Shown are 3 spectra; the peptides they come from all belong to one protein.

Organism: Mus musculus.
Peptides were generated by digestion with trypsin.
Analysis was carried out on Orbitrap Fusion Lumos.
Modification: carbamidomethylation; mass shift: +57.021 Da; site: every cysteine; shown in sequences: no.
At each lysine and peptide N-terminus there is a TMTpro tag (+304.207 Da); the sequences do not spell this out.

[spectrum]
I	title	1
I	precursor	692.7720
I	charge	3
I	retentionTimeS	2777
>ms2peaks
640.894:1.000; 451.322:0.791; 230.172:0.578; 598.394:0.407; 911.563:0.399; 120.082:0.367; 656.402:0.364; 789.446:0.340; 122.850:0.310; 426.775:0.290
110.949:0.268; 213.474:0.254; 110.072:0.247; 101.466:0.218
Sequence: KDTLVDVVFK (high)
Assigned peaks:
120.082 → F immonium
426.775 → b2 2+
451.322 → y1
598.394 → y2
640.894 → b6 2+
911.563 → y5

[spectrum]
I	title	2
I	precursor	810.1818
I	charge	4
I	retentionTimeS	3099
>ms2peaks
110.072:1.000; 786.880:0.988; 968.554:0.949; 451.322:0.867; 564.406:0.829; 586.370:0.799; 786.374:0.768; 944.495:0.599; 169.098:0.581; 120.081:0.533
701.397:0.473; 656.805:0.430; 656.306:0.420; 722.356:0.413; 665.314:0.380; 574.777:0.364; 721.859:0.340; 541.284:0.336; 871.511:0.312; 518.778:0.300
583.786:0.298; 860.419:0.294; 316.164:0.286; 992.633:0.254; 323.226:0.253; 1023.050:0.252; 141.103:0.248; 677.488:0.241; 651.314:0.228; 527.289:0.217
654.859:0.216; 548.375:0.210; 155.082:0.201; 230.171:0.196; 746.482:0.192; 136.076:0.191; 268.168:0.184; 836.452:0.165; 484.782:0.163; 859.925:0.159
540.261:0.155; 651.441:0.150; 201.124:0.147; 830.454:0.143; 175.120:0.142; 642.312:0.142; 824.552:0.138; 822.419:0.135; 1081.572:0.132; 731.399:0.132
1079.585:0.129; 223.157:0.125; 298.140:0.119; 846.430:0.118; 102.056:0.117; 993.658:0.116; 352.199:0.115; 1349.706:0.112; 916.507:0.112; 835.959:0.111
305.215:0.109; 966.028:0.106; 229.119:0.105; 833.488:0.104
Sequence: HQHEENSYIEFPAVMEPAFIIK (high)
Assigned peaks:
102.056 → E immonium
110.072 → H immonium
120.081 → F immonium
136.076 → Y immonium
268.168 → int. PAV
298.140 → int. EPA
305.215 → cleaved tag
451.322 → y1
540.261 → b6 2+
564.406 → y2
574.777 → b7-H2O 2+
583.786 → b7 2+
656.306 → b8-H2O 2+
656.805 → b8-NH3 2+
665.314 → b8 2+
677.488 → y3
721.859 → b9 2+
722.356 → b9 2+ iso1
786.374 → b10 2+
786.880 → b10 2+ iso1
824.552 → y4
859.925 → b11 2+
860.419 → b11 2+ iso1
992.633 → y6

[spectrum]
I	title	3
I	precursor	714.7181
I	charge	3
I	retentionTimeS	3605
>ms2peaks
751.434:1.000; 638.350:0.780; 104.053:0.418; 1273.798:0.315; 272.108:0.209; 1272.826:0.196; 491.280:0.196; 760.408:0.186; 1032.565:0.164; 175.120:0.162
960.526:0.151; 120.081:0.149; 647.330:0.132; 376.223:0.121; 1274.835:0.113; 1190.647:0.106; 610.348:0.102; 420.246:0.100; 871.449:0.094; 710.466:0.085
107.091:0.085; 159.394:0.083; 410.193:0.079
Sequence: DAFIMASAASLLQASWR (high)
Assigned peaks:
104.053 → M immonium
120.081 → F immonium
175.120 → y1
420.246 → b1
491.280 → b2
638.350 → b3
647.330 → y5
751.434 → b4
760.408 → y6
960.526 → y8

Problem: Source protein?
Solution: Unconventional myosin-IXa (Myo9a, Q8C170).